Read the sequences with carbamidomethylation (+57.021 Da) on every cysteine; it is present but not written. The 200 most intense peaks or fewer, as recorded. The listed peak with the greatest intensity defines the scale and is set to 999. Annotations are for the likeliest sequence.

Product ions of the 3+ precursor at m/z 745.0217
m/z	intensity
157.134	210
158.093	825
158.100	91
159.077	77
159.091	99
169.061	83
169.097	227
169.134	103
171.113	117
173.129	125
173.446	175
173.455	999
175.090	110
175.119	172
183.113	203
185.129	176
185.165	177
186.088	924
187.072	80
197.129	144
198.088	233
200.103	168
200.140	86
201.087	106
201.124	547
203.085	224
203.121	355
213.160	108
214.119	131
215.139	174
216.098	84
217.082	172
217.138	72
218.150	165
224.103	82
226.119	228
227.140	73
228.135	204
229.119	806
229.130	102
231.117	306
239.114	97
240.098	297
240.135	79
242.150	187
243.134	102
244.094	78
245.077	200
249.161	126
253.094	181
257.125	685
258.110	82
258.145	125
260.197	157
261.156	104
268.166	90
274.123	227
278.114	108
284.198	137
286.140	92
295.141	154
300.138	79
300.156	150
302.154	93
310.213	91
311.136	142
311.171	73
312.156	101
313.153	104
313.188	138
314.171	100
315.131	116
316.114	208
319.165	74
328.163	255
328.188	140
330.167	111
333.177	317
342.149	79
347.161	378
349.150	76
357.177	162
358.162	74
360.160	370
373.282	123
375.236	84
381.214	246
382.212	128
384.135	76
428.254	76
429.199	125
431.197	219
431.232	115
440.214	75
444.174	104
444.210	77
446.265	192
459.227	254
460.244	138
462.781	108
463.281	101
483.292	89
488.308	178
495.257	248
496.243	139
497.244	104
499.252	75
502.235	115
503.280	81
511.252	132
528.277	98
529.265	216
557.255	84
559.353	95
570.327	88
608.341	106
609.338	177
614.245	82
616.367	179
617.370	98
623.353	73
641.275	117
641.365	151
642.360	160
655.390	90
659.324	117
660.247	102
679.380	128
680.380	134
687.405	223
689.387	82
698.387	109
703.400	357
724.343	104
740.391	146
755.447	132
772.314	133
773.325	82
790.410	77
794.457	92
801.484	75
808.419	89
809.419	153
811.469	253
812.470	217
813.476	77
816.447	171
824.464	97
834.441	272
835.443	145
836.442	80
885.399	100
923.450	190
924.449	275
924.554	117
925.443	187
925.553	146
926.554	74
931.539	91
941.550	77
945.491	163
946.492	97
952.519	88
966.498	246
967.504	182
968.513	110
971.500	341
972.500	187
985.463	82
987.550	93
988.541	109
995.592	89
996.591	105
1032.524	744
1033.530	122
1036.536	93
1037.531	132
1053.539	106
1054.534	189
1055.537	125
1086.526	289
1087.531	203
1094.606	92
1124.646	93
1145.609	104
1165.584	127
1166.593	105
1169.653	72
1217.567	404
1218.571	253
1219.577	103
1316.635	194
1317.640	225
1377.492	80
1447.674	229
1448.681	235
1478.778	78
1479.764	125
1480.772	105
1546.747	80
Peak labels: 333.18 is y3 +GEK, 446.27 is y4 +L, 616.37 is y6 +GL, 703.40 is y7 +S, 834.44 is y8 +M, 971.50 is y9 +H, 1086.53 is y10 +D, 1217.57 is y11 +M, 1316.64 is y12 +V, 1447.67 is y13 +M, 724.34 is y13^2, 1546.75 is y14 +V, 186.09 is b2 +NA, 257.13 is b3 +A, 328.16 is b4 +A, 258.15 is y2-H2O, 428.25 is y4-H2O, 169.06 is b2-NH3, 239.11 is b3-H2O, 240.10 is b3-NH3, 311.14 is b4-NH3, 885.40 is b17-H2O^2, 158.09 is a2, 229.13 is a3, 214.12 is int(AAA), 274.12 is int(AAM), 300.16 is int(LGE), 302.15 is int(AMV), 328.19 is int(VEV), 342.15 is int(MVE-H2O), 360.16 is int(MVE), 384.14 is int(MDH), 431.20 is int(AMVE), 459.23 is int(MVEV), 617.37 is y6 isotope, 835.44 is y8 isotope, 836.44 is y8 2nd isotope, 972.50 is y9 isotope, 1087.53 is y10 isotope, 1218.57 is y11 isotope, 1219.58 is y11 2nd isotope, 1317.64 is y12 isotope, 1448.68 is y13 isotope
Top hit: NAAAMVEVMVMDHMSGLLGEK
Conf.: almost certain, 99%
Modified residues: none
Mass error: +1.0 ppm
Bonds covered: 14 of 20
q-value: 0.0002
Organism: Fusobacterium nucleatum
Neutral mass: 2232.043 Da
Residues whose order the peaks leave open: N1-A2, M5-E7, G16-L17, G19-K21
Another precursor seems to contribute: IGIASQALGIAAGALDEAINYAK (3+), giving 171.11 is b2, 218.15 is y2, 284.20 is b3, 381.21 is y3, 495.26 is y4, 570.33 is b6, 608.34 is y5, 641.37 is b7, 679.38 is y6, 808.42 is y7, 811.47 is b9, 923.45 is y8, 924.55 is b10, 995.59 is b11, 1036.54 is y9

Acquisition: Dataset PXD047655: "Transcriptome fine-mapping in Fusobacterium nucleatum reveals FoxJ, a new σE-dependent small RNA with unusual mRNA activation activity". The sample was prepared from Fusobacterium nucleatum subsp. nucleatum ATCC 23726. Sample details: strain: ATCC 23726; material: cells; genome: NZ_CP028109.1. The digest was prepared with trypsin. Instrument: Orbitrap Fusion; fragmentation: HCD.